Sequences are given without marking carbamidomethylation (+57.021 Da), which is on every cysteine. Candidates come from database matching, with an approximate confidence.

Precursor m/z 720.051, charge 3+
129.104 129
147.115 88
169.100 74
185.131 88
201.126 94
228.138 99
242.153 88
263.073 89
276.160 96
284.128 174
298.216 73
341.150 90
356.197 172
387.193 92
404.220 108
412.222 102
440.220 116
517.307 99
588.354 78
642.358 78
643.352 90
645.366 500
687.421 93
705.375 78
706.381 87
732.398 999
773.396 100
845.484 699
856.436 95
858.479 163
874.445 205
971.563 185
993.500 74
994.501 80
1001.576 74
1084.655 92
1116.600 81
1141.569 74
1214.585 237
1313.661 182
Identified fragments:
m/z 147.12: y(1) +K
m/z 276.16: y(2) +E
m/z 404.22: y(3) +Q
m/z 517.31: y(4) +L
m/z 645.37: y(6) +GA
m/z 732.40: y(7) +S
m/z 845.48: y(8) +I
m/z 1001.58: y(10) +GV
m/z 1116.60: y(11) +D
m/z 642.36: b(6)
m/z 773.40: b(7) +M
m/z 874.45: b(8) +T
m/z 1214.59: b(12)
m/z 1313.66: b(13) +V
m/z 129.10: y(1)-H2O
m/z 387.19: y(3)-NH3
m/z 169.10: b(2)-NH3
m/z 856.44: b(8)-H2O
m/z 185.13: internal AL
m/z 201.13: internal IS
m/z 242.15: internal LQ
m/z 284.13: internal PAD
m/z 341.15: internal PADG
m/z 440.22: internal PADGV
Proposed sequence: GKLDDLMTPADGVISGALQEK
Reliability: 0.99
Elemental formula: C92H156N24O33S
Theoretical neutral mass: 2157.0987 Da
Measured neutral mass: 2157.131 Da
Residues whose order the peaks leave open: G1-L6, P9-A10, G16-A17
Probable co-eluting peptide: LNQLLNEAVNLAK [z=2] - b(2) 228.14, b(3) 356.20, y(8) 858.48, y(9) 971.56, y(10) 1084.66

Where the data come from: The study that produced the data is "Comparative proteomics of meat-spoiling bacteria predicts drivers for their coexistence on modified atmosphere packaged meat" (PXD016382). Sample conditions: material: bacterial cells; medium: meat simulation medium; time: exponential growth phase. For digestion, trypsin was used. The instrument was Q Exactive HF-X, and the fragmentation method was HCD.